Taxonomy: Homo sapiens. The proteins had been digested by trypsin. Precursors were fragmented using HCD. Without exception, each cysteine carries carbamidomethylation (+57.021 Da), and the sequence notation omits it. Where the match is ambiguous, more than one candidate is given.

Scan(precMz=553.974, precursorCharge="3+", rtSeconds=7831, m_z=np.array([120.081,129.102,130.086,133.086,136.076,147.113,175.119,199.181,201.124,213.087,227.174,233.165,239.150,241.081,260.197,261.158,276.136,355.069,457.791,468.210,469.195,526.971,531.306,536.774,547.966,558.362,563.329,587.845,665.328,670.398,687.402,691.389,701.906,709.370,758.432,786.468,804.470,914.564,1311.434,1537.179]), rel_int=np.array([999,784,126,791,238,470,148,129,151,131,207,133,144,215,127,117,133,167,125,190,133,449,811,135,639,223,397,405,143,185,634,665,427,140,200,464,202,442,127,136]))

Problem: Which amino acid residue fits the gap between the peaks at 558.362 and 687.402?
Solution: That is a gap of 129.040, so it matches glutamate (E) (residue mass 129.043).

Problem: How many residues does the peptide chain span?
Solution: 14 residues.

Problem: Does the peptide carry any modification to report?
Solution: Yes. Modification(s): oxidation on M6.

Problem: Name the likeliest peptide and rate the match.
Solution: QEDLIM[Oxidation]KVENLALK
Reliability: confident
Other contenders: nothing close

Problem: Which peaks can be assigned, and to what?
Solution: 129.10: y1-H2O | 130.09: y1-NH3 | 147.11: y1 | 199.18: int. LI-CO | 227.17: int. LI | 241.08: b2-NH3 | 260.20: y2 | 276.14: int. M[Oxidation]K | 457.79: y8++ | 468.21: b4-H2O | 469.20: b4-NH3 | 531.31: y9++ | 547.97: precursor-H2O+++ | 558.36: y5 | 587.85: y10++ | 665.33: b11++ | 687.40: y6 | 701.91: y12++ | 786.47: y7 | 914.56: y8

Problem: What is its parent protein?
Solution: Transcription initiation factor TFIID subunit 7 (TAF7, Q15545), residues 302 to 315.